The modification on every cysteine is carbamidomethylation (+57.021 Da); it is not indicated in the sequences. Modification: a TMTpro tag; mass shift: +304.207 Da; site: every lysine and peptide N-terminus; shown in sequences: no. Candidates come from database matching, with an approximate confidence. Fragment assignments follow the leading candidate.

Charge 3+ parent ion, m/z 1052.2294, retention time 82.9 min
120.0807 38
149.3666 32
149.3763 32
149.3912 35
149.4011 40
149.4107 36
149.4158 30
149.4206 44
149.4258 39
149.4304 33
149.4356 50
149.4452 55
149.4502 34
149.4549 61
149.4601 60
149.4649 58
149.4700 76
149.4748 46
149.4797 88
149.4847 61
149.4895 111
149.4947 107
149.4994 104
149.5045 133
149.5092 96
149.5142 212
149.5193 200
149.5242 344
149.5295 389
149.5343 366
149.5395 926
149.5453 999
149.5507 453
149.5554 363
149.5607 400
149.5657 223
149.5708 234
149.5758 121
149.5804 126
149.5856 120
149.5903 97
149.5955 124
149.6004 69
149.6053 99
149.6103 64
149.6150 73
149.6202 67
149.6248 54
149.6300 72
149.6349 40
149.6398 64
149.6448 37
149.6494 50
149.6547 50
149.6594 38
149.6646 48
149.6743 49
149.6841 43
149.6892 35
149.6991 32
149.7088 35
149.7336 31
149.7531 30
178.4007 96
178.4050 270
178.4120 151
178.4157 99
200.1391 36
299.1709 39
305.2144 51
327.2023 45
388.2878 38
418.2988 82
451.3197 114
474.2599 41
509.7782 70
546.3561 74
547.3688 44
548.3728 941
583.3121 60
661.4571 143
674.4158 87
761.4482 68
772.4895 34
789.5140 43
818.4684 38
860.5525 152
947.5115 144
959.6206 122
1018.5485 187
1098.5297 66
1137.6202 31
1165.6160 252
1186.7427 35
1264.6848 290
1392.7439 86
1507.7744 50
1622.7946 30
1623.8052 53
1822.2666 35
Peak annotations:
imm. F	120.0807
int VAQ	299.1709
whole tag	305.2144
int VNI	327.2023
b1	418.2988
y1	451.3197
b2	546.3561
y2	548.3728
y3	661.4571
b3	674.4158
b4	761.4482
y4-NH3	772.4895
y4	789.5140
b5	818.4684
y5	860.5525
b6	947.5115
y6	959.6206
b7	1018.5485
a8	1137.6202
b8	1165.6160
y8	1186.7427
b9	1264.6848
b10	1392.7439
b11	1507.7744
b12	1622.7946
b12 13C	1623.8052
Leading candidate: LQQSGEAFVQDDSCVNIVAQLPK [0.99]
Mods: only the fixed ones
Formula: C125[13C]14H226N32[15N]4O44S
Calculated monoisotopic mass: 3153.6625 Da
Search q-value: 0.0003
Taxon: Homo sapiens
Precursor neutral mass: 3153.666 Da

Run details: In terms of species, the sample is from Homo sapiens. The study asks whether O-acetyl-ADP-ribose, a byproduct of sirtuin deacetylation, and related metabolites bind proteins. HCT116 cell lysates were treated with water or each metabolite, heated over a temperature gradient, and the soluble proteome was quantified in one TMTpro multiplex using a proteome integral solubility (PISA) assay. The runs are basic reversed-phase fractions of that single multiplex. Digestion of the proteins employed trypsin. Tandem mass spectra were obtained on Orbitrap Fusion Lumos by means of HCD fragmentation.